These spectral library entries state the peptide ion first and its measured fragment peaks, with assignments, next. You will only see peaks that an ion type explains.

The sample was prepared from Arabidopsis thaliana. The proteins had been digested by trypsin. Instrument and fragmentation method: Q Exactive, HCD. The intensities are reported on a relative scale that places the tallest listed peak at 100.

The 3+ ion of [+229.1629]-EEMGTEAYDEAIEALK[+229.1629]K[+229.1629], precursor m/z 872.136
136.074: 22 = imm(Y); 230.170: 100 = cleaved tag;
376.274: 71 = y1; 459.328: 23 = y4^2+;
488.255: 27 = b2; 615.910: 16 = y7^2+;
619.295: 14 = b3; 680.432: 19 = y8^2+;
733.531: 23 = y2; 846.622: 18 = y3;
866.130: 20 = parent-18^3+; 906.406: 38 = b6;
917.651: 23 = y4; 977.442: 42 = b7;
1120.068: 20 = b16^2+; 1255.530: 28 = b9
Confidence: confident

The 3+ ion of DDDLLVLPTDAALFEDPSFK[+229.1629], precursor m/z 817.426
120.081: 15 = imm(F); 199.107: 5 = internal PT;
229.117: 4 = internal DL; 230.170: 11 = cleaved tag;
231.060: 9 = b2; 277.116: 4 = internal FE;
314.134: 15 = internal PTD; 342.201: 5 = internal DLL;
344.143: 6 = internal DDL; 346.088: 48 = b3;
354.219: 13 = y4^2+; 376.275: 25 = y1;
385.169: 15 = internal PTDA; 431.177: 8 = a4;
441.162: 5 = b4-18; 456.206: 21 = internal PTDAA;
459.172: 27 = b4; 523.344: 20 = y2;
569.291: 16 = internal PTDAAL; 572.256: 21 = b5;
610.376: 22 = y3; 671.328: 11 = b6;
707.429: 100 = y4; 822.455: 20 = y5;
951.507: 12 = y6; 1211.648: 9 = y8
Confidence: confident